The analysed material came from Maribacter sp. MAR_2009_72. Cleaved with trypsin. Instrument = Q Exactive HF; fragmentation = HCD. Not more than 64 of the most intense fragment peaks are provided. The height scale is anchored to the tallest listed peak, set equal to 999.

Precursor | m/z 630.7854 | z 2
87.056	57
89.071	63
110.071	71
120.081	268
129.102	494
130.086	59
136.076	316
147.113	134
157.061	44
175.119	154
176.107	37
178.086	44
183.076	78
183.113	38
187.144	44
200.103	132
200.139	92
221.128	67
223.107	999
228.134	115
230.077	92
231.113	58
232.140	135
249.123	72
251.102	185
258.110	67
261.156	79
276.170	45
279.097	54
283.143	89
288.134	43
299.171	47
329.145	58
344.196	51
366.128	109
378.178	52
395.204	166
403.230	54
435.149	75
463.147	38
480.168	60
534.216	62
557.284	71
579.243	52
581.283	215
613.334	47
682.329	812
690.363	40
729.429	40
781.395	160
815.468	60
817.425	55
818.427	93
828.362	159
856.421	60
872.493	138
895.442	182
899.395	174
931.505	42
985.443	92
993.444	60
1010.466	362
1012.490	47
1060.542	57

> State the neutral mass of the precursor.
1259.556 Da, obtained as 2 × (m/z − 1.00728).

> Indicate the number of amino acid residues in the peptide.
Residue count: 10.

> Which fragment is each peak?
Imm-N = 87.06, Imm-Y = 136.08, y1 = 175.12, a2 = 223.11, DN internal = 230.08, y2 = 232.14, b2 = 251.10, YD internal = 279.10, TW internal = 288.13, DNV internal = 329.15, b3 = 366.13, y3-NH3 = 378.18, y3 = 395.20, b4-NH3 = 463.15, b4 = 480.17, b5 = 579.24, y4 = 581.28, y5 = 682.33, y6 = 781.40, y7 = 895.44, y8-NH3 = 993.44, y8 = 1010.47

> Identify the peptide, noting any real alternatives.
- SYDNVTWYGR	very strong

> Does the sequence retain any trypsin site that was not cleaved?
No.

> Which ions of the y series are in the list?
y1, y2, y3, y4, y5, y6, y7 and y8.

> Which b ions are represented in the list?
b2, b3, b4 and b5.

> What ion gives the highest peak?
The peak at m/z 223.107 belongs to a2, i.e. the first 2 residues (SY), charge 1+, minus CO.